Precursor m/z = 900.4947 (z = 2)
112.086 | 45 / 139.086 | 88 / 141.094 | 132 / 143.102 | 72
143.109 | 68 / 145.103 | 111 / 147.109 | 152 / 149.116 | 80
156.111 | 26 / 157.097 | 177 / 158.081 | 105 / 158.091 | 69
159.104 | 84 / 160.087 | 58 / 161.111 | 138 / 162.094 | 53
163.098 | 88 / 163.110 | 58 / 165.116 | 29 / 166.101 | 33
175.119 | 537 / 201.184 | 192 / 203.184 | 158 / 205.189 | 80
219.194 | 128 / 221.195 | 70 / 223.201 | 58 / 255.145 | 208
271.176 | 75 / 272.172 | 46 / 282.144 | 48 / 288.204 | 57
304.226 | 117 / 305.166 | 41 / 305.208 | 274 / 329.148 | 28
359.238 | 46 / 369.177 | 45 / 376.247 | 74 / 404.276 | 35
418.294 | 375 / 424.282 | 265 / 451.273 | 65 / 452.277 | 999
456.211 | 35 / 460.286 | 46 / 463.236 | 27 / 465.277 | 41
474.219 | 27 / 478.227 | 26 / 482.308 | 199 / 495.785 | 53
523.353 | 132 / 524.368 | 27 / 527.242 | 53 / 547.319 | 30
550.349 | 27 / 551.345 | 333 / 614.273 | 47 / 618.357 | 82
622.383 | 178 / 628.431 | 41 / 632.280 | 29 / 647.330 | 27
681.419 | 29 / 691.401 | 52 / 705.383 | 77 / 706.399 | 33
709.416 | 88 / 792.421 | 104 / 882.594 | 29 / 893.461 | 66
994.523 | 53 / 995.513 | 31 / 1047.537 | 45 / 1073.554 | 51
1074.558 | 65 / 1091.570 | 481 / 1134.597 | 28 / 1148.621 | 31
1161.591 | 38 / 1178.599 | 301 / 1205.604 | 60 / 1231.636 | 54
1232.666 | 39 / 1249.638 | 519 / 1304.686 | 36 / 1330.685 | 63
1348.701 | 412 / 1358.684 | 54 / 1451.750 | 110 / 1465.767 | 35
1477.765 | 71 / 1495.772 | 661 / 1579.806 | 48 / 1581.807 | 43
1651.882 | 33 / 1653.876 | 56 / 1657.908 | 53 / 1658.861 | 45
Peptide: (itraq8)-FVASPTTSSASTALR
Match confidence: near certain
Modifications: an iTRAQ 8-plex tag on the N-terminus
Precursor mass error: +0.9 ppm
Intensity explained: 48%
Backbone bonds with an ion: 14 of 14
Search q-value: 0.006
Protein match: Uncharacterized protein (PTTT1_LOCUS40178, A0A8J9TA90)
Position in protein: 19-33
Measured neutral mass: 1798.975 Da
Peptide ends: one end was not made by the enzyme
Order not fixed by the main ion series: none
Peak annotations: 112.09 immonium R-NH3, 158.09 y1-NH3, 175.12 y1, 271.18 y2-NH3, 288.20 y2, 359.24 y3, 424.28 a1, 452.28 b1, 460.29 y4, 474.22 int. PTTSS, 523.35 a2, 547.32 y5, 551.35 b2, 618.36 y6, 622.38 b3, 681.42 a4, 691.40 b4-H2O, 705.38 y7, 709.42 b4, 792.42 y8, 893.46 y9, 994.52 y10, 1073.55 y11-H2O, 1074.56 y11-NH3, 1091.57 y11, 1161.59 y12-NH3, 1178.60 y12, 1231.64 y13-H2O, 1249.64 y13, 1330.69 y14-H2O, 1348.70 y14

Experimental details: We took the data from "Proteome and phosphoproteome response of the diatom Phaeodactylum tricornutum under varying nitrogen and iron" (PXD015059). Biological source: Phaeodactylum tricornutum. Conditions of this sample: material: cells. The protein sample was treated with trypsin for digestion. MS used: LTQ Orbitrap Velos.